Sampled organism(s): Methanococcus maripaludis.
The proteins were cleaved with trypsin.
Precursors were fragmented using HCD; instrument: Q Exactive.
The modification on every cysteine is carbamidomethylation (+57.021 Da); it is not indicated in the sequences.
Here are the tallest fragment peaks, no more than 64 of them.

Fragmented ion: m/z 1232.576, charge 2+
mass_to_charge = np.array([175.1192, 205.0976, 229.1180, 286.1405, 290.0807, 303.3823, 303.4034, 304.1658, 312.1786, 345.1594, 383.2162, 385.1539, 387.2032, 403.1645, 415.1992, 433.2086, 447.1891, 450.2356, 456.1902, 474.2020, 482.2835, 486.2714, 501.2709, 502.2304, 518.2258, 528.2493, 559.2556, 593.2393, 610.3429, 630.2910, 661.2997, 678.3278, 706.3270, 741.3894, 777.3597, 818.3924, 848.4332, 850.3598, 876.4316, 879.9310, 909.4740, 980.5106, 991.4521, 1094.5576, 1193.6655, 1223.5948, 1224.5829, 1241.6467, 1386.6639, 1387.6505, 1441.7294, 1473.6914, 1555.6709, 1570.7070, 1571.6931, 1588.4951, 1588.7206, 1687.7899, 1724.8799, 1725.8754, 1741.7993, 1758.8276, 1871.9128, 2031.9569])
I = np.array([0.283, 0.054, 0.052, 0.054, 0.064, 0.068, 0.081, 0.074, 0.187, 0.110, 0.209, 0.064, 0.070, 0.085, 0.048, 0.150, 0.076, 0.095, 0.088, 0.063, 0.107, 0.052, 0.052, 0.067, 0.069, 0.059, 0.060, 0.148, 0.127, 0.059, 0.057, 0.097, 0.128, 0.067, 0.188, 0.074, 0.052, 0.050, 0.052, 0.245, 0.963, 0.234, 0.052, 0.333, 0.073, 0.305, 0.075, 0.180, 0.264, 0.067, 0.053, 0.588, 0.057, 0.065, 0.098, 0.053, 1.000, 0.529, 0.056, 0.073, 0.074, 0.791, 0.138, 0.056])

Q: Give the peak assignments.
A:
y14	1588.72
y8	909.47
y16	1758.83
y13	1473.69
y15	1687.79
y10	1094.56
y11	1223.59
y1	175.12
y12	1386.66
y9	980.51
y3	383.22
b7	777.36
y2	312.18
b4	433.21
b5	593.24
y17	1871.91
b6	706.33
y5	610.34
internal CIA	345.16
y4	482.28
y14-NH3	1571.69
a6	678.33
internal ECI	403.16
y16-NH3	1741.80
b3	304.17
y6	741.39
internal VECI	502.23
y14-H2O	1570.71
internal EC	290.08
internal ECI-H2O	385.15
internal ECIA	474.20
b14	1555.67
y18	2031.96
b2	205.10
internal GVE	286.14
b8	876.43
b9	991.45
a8	848.43
internal VE	229.12
b4-H2O	415.20

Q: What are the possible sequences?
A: FGVECIAVDSYENAPAMQVAHR (0.99)

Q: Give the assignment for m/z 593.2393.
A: m/z 593.2393, ion b5, the first 5 residues (FGVEC), charge 1+.

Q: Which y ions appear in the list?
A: y1, y2, y3, y4, y5, y6, y8, y9, y10, y11, y12, y13, y14, y15, y16, y17 and y18.

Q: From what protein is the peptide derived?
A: Formate-dependent phosphoribosylglycinamide formyltransferase (purT, A6VIB2), residues 32 to 53.